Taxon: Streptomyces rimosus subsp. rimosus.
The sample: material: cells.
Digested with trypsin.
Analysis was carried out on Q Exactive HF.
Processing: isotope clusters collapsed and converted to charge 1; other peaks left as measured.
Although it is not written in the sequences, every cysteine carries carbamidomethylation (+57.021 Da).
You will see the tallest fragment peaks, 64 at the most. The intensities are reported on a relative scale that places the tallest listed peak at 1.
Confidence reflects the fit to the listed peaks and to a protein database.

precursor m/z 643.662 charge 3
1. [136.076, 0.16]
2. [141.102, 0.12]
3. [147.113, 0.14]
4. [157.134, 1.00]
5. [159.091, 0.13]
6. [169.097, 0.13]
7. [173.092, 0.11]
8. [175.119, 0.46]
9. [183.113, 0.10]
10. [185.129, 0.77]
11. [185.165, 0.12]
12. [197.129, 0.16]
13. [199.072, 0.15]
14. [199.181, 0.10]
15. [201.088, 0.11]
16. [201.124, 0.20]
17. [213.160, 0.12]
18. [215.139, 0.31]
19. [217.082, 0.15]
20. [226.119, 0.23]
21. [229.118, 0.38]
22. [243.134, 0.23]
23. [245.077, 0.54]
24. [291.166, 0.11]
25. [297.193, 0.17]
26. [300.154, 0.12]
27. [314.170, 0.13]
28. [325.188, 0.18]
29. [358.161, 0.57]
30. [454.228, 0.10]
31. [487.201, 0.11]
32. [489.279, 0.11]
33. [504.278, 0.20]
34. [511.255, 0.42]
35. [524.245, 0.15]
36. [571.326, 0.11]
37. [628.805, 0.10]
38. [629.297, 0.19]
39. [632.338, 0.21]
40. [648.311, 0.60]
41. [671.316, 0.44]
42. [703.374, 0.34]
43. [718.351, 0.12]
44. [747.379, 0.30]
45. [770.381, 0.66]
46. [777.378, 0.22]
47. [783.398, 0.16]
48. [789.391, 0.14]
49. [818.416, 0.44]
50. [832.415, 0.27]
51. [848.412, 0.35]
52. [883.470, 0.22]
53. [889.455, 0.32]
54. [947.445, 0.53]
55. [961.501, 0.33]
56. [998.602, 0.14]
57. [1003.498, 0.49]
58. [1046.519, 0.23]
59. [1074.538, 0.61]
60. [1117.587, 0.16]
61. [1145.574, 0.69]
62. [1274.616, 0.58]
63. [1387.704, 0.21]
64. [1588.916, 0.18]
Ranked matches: {"ALLDEIEAANAAVHGYGSK": "confident, 99%"}
Elemental formula: C84H133N23O29
Bond coverage: 14 of 18
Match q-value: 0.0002
Taxon: Streptomyces rimosus
Neutral mass: 1927.964 Da
Order not fixed by the main ion series: A1-L2, L3-E5, G17-S18
Peak identities: 147.11 is y1 | 291.17 is y3 | 454.23 is y4 | 511.26 is y5 | 648.31 is y6 | 747.38 is y7 | 818.42 is y8 | 889.46 is y9 | 1003.50 is y10 | 1074.54 is y11 | 1145.57 is y12 | 1274.62 is y13 | 1387.70 is y14 | 185.13 is b2 | 628.81 is y13-H2O++ | 629.30 is y13-NH3++ | 157.13 is a2 | 173.09 is internal EA-CO | 201.09 is internal EA | 201.12 is internal LD-CO | 215.14 is internal EI-CO | 217.08 is internal DE-CO | 229.12 is internal LD | 243.13 is internal EI | 245.08 is internal DE | 314.17 is internal IEA | 358.16 is internal LDE | 487.20 is internal DEIE | 136.08 is immonium Y